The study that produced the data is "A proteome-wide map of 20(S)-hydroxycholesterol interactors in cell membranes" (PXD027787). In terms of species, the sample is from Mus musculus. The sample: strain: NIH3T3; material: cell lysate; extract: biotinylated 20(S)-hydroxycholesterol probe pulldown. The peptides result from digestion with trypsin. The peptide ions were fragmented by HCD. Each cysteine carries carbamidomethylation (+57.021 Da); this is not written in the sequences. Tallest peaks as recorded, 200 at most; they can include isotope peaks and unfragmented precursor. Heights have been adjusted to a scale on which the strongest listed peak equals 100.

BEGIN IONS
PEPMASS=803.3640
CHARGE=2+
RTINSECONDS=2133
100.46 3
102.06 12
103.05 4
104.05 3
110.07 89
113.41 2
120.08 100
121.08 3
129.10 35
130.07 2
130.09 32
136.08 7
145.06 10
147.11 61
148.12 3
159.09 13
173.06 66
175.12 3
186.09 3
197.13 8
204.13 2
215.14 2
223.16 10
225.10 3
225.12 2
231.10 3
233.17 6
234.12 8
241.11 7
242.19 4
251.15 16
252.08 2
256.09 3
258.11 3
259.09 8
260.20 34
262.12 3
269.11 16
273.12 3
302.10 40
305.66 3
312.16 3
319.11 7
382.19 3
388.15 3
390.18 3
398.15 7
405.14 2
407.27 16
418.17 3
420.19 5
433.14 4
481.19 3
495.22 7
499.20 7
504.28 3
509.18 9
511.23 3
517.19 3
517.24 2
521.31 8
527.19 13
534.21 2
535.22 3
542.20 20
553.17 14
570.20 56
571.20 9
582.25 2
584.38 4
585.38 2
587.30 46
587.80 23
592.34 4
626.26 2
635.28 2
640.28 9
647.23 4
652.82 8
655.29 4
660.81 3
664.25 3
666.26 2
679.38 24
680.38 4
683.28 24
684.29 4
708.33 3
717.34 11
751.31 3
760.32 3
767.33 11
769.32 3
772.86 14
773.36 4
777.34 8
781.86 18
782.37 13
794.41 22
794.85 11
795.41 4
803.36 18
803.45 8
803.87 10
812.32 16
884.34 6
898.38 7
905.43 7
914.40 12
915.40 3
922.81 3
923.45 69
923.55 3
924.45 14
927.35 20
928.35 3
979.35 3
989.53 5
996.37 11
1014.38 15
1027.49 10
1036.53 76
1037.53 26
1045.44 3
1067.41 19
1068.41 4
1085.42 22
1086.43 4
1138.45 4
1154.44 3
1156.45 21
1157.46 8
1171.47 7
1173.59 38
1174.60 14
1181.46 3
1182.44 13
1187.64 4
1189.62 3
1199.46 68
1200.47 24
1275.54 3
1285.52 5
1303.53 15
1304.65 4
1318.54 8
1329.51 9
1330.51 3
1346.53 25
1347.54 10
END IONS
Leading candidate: (carb)-EEMHLEDSANFIK
Match confidence: 0.90
Monoisotopic mass: 1604.7141 Da; Precursor error: -0.4 ppm; Bonds covered: 12 of 12; Protein: Sarcoplasmic/endoplasmic reticulum calcium ATPase 2 (Atp2a2, O55143); Organism: Mus musculus; Observed mass: 1604.713 Da; Residues the ladder does not order: none
Identified fragments:
* 102.06 = immonium E
* 104.05 = immonium M
* 110.07 = immonium H
* 120.08 = immonium F
* 121.08 = immonium F 13C
* 129.10 = y_1-H2O
* 130.09 = y_1-NH3
* 145.06 = a_1
* 147.11 = y_1
* 148.12 = y_1 13C
* 173.06 = b_1
* 186.09 = internal AN
* 223.16 = internal HL-CO
* 234.12 = internal NF-CO
* 241.11 = internal MH-CO
* 242.19 = y_2-H2O
* 251.15 = internal HL
* 260.20 = y_2
* 262.12 = internal NF
* 269.11 = internal MH
* 273.12 = internal SAN
* 302.10 = b_2
* 382.19 = internal MHL
* 388.15 = internal DSAN
* 398.15 = internal EMH
* 405.14 = a_3
* 407.27 = y_3
* 420.19 = internal SANF
* 433.14 = b_3
* 495.22 = internal HLED
* 504.28 = y_4-NH3
* 511.23 = internal EMHL
* 521.31 = y_4
* 534.21 = b_9-H2O^2
* 542.20 = a_4
* 570.20 = b_4
* 571.20 = b_4 13C
* 587.30 = y_10^2
* 587.80 = y_10^2 13C
* 592.34 = y_5
* 652.82 = y_11^2
* 655.29 = a_5
* 679.38 = y_6
* 680.38 = y_6 13C
* 683.28 = b_5
* 684.29 = b_5 13C
* 708.33 = y_12-H2O^2
* 717.34 = y_12^2
* 794.41 = y_7
* 794.85 = parent-NH3^2
* 795.41 = y_7 13C
* 803.36 = parent^2
* 803.87 = parent^2 13C
* 812.32 = b_6
* 905.43 = y_8-H2O
* 923.45 = y_8
* 924.45 = y_8 13C
* 927.35 = b_7
* 928.35 = b_7 13C
* 996.37 = b_8-H2O
* 1014.38 = b_8
* 1036.53 = y_9
* 1037.53 = y_9 13C
* 1067.41 = b_9-H2O
* 1068.41 = b_9-H2O 13C
* 1085.42 = b_9
* 1086.43 = b_9 13C
* 1171.47 = a_10
* 1173.59 = y_10
* 1174.60 = y_10 13C
* 1181.46 = b_10-H2O
* 1182.44 = b_10-NH3
* 1199.46 = b_10
* 1200.47 = b_10 13C
* 1318.54 = a_11
* 1329.51 = b_11-NH3
* 1330.51 = b_11-NH3 13C
* 1346.53 = b_11
* 1347.54 = b_11 13C